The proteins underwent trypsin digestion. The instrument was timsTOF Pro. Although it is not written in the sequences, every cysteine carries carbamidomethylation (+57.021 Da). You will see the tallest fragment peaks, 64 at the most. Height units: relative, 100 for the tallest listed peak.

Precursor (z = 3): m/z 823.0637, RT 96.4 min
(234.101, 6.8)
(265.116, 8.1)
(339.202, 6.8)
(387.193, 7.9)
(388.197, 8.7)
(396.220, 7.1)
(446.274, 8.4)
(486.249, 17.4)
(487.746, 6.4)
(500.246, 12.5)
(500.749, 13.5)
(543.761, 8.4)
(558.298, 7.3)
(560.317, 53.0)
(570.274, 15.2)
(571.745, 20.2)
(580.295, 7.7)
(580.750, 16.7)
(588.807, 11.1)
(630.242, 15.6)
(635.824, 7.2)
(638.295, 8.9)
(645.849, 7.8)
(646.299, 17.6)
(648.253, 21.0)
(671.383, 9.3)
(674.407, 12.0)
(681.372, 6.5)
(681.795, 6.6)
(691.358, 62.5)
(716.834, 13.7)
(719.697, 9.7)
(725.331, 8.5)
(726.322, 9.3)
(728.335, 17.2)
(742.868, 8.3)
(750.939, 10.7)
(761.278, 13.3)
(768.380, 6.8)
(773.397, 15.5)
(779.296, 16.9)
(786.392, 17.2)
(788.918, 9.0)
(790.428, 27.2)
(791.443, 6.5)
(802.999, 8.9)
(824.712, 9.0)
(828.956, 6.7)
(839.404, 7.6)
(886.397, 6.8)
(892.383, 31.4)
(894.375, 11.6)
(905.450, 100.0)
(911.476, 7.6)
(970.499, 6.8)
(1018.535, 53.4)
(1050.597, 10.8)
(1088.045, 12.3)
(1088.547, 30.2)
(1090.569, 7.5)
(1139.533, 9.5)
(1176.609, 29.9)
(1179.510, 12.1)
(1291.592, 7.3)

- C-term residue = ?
  That is arginine (R).

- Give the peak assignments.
  * 446.274 = y4
* 560.317 = y5 +N
* 691.358 = y6 +M
* 790.428 = y7 +V
* 905.450 = y8 +D
* 1018.535 = y9 +I
* 1176.609 = y11 +SA
* 588.807 = y11²⁺
* 1088.045 = y20²⁺
* 648.253 = b5
* 779.296 = b6 +M
* 892.383 = b7 +I
* 1291.592 = b11
* 773.397 = y7-NH3
* 580.295 = y11-NH3²⁺
* 630.242 = b5-H2O
* 761.278 = b6-H2O
* 265.116 = a2
* 728.335 = internal PEEMIQ
* 1088.547 = y20²⁺ M+1

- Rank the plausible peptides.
  EYPEEMIQTGISAIDVMNSIAR
Probability correct: 99%
Could also be: -

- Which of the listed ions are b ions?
  b5, b6, b7 and b11.

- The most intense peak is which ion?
  The m/z 905.450 peak is y8, meaning the last 8 residues (DVMNSIAR), charge 1+.

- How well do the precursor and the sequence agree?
  Calculation gives m/z 823.0663, hence an error of -3.2 ppm.